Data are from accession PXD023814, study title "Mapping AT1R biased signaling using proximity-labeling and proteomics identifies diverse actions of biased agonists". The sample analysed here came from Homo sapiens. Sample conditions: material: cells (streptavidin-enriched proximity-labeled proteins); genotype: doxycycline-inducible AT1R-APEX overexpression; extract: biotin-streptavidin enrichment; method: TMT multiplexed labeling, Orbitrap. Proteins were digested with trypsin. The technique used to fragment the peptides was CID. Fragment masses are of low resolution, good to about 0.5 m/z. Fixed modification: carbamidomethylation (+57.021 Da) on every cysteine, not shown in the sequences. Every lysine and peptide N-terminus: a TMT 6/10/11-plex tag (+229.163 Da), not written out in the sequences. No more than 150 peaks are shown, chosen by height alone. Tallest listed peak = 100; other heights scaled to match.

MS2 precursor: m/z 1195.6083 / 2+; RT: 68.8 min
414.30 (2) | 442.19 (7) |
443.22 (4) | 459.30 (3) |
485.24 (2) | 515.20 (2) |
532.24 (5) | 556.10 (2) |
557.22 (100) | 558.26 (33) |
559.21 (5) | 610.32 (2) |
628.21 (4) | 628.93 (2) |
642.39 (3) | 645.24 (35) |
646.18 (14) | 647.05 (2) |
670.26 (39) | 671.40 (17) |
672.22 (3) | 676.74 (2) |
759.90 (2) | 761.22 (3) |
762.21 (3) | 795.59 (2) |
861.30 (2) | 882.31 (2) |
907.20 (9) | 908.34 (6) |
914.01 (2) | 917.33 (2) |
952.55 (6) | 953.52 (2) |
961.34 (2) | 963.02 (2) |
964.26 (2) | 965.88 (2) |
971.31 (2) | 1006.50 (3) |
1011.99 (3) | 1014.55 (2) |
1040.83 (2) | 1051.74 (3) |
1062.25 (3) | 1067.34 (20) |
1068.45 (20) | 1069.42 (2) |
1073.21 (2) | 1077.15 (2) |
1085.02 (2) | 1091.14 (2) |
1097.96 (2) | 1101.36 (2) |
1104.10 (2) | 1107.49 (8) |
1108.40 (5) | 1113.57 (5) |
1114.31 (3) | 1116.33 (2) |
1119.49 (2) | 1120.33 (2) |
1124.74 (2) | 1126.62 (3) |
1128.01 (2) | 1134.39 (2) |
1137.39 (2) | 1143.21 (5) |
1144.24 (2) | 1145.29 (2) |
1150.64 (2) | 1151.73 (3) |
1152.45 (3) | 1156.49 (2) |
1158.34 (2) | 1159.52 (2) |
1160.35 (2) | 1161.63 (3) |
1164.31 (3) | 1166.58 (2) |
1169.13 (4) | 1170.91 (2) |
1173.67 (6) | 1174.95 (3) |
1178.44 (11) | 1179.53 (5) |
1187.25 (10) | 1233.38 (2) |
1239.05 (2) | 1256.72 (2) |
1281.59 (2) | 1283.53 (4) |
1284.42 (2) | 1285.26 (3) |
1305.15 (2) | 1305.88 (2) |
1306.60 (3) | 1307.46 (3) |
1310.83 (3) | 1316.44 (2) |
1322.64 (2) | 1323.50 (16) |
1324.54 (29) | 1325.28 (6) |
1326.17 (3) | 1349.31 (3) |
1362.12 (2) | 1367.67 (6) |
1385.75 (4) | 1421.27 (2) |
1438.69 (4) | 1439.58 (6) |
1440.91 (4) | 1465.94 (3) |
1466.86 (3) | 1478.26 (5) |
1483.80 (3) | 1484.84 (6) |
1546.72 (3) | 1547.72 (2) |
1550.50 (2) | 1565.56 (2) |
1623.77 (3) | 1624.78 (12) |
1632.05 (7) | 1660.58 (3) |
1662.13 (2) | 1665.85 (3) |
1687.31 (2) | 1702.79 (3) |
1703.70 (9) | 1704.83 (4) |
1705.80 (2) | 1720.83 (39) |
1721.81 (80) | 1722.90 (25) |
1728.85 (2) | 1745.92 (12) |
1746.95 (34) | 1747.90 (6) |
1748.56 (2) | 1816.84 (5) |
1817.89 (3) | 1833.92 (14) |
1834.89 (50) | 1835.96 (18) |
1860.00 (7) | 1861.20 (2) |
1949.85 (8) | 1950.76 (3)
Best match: VLDIPGQDSETVFDIQNDR
Match confidence: firm, 99%
Mods: only the fixed ones; Chemical formula: C100[13C]4H165N26[15N]O37; Monoisotopic mass: 2389.1964 Da; Share of listed intensity explained: 43%; Bonds covered: 11 of 18; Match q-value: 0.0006; Protein: Serine/threonine-protein kinase N2 (PKN2, Q16513); Residues whose order the peaks leave open: V1-L2, G6-Q7, S9-E10, F13-D14, Q16-R19
Assigned peaks: 414.30: a2, 442.19: b2, 532.24: y4, 557.22: b3, 558.26: b3 iso1, 628.21: y5-NH3, 642.39: a4, 645.24: y5, 646.18: y5 iso1, 670.26: b4, 671.40: b4 iso1, 907.20: y7, 908.34: y7 iso1, 952.55: b7, 953.52: b7 iso1, 1006.50: y8, 1067.34: b8, 1107.49: y9, 1108.40: y9 iso1, 1283.53: b10, 1284.42: b10 iso1, 1323.50: y11, 1367.67: b11-NH3, 1438.69: y12, 1483.80: b12, 1623.77: y14, 1703.70: y15-NH3, 1704.83: y15-NH3 iso1, 1720.83: y15, 1728.85: b14-NH3, 1745.92: b14, 1833.92: y16